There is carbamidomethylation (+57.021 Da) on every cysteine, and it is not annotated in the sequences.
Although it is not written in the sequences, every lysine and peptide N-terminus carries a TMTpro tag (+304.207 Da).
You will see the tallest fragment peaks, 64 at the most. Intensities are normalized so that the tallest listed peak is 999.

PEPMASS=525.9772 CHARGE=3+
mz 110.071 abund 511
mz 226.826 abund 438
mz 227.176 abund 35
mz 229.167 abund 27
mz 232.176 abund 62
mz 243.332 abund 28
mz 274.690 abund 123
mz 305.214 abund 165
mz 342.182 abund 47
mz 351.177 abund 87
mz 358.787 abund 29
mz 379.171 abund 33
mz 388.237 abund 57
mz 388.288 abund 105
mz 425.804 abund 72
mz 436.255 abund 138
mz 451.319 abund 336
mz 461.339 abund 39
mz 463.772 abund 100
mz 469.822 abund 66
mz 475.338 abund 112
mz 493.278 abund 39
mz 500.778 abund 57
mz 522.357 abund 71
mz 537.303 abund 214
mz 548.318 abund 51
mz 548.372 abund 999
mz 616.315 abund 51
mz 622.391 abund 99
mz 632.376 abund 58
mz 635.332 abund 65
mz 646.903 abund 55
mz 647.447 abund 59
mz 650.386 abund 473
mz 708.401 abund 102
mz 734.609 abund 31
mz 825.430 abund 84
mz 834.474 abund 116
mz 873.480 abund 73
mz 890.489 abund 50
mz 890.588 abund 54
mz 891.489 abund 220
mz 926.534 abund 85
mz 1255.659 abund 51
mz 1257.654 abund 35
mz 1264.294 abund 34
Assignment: MTLPSGHPK
Probability: 0.99
Competing matches: nothing close
Bond coverage: 7 of 8
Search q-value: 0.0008
Precursor neutral mass: 1574.910 Da
Peak identities: imm. H at 110.071; y(2)++ at 274.690; cleaved tag at 305.214; internal PSGH at 379.171; b(1) at 436.255; y(1) at 451.319; y(6)++ at 463.772; b(2) at 537.303; y(2) at 548.372; a(3) at 622.391; b(3)-H2O at 632.376; b(3) at 650.386; b(5) at 834.474; b(6)-H2O at 873.480; b(6) at 891.489; y(6) at 926.534

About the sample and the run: Enzymatic digestion was performed using trypsin. Instrument: Orbitrap Fusion Lumos.